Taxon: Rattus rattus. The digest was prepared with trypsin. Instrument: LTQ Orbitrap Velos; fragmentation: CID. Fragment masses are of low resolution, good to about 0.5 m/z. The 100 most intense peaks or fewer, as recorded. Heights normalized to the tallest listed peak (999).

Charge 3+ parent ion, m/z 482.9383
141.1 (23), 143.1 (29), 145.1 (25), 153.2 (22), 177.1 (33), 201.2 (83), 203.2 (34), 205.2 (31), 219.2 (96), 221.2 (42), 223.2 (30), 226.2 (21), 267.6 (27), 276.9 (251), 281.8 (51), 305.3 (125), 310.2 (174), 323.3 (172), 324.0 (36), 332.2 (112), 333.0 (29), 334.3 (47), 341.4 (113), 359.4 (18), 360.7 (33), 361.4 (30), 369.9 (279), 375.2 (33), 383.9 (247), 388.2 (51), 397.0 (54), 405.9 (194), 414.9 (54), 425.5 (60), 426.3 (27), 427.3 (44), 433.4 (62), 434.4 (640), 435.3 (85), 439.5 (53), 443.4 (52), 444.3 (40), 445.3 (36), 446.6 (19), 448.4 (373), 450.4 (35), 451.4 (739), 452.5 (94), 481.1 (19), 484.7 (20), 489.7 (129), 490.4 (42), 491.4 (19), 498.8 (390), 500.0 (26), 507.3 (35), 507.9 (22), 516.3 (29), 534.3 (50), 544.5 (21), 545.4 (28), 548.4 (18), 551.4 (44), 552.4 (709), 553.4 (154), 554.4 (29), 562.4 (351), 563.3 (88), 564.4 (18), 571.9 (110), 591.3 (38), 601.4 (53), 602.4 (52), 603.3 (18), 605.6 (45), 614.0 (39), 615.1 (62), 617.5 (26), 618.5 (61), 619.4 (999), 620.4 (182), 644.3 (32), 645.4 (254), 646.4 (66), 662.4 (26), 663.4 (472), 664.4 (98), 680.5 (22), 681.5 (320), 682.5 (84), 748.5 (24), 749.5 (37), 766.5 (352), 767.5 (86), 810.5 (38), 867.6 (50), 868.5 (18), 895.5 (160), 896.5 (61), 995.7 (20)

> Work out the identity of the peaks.
| m/z | ion |
|---|---|
| 619.4 | b3 |
| 451.4 | y1 |
| 552.4 | y2 |
| 663.4 | y3-H2O |
| 498.8 | b6++ |
| 448.4 | b5++ |
| 766.5 | b4 |
| 562.4 | b2 |
| 681.5 | y3 |
| 276.9 | y2++ |
| 383.9 | b4++ |
| 405.9 | y4-H2O++ |
| 620.4 | b3 isotope |
| 310.2 | b3++ |
| 895.5 | b5 |
| 553.4 | y2 isotope |
| 341.4 | y3++ |
| 452.5 | y1 isotope |
| 563.3 | b2 isotope |
| 767.5 | b4 isotope |
| 682.5 | y3 isotope |
| 896.5 | b5 isotope |
| 414.9 | y4++ |
| 601.4 | b3-H2O |
| 443.4 | y5++ |
| 507.3 | y6++ |
| 545.4 | b2-NH3 |
| 748.5 | b4-H2O |

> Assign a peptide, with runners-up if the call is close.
{"[iTRAQ8plex]-EQGFETK[iTRAQ8plex]": 0.99}